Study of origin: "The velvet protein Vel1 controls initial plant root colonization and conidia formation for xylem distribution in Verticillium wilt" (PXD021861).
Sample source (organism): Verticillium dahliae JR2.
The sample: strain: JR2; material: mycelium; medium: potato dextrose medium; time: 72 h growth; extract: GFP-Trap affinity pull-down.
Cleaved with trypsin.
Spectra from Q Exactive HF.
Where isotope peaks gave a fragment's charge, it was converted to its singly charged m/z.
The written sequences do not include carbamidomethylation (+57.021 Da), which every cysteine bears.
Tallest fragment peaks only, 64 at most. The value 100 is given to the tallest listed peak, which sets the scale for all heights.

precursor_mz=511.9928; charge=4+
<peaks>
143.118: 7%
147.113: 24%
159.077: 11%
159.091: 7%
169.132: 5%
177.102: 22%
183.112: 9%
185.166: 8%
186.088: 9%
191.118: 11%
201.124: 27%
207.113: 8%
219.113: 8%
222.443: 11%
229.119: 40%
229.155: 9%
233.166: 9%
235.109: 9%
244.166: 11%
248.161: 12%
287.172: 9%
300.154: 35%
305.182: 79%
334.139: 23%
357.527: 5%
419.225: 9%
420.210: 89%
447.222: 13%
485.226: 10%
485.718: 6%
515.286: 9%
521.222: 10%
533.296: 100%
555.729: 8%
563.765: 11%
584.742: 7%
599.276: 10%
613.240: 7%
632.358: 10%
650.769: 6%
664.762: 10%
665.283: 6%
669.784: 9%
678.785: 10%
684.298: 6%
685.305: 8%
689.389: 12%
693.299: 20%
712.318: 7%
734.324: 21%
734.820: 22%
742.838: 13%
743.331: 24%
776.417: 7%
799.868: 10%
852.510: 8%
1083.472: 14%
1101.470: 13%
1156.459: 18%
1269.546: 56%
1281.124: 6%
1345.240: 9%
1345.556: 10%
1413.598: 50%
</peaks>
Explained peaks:
147.113 → y1
248.161 → y2
305.182 → y3
420.210 → y4
533.296 → y5
632.358 → y6
689.389 → y7
776.417 → y8
1101.470 → y11
743.331 → y16(2+)
799.868 → y17(2+)
229.119 → b2
300.154 → b3
447.222 → b4
1269.546 → b13
1413.598 → b15
287.172 → y3-H2O
515.286 → y5-H2O
1083.472 → y11-H2O
734.324 → y16-H2O(2+)
734.820 → y16-NH3(2+)
201.124 → a2
159.077 → int GT
186.088 → int AN
191.118 → int AF-CO
219.113 → int AF
334.139 → int DAF
Ranking: {"IDAFIANAGATADSGVIDGTK plus a calcium ion in place of two protons (+37.947 Da), site not determined": 0.90}
Taxon: Verticillium dahliae | Measured neutral mass: 2043.942 Da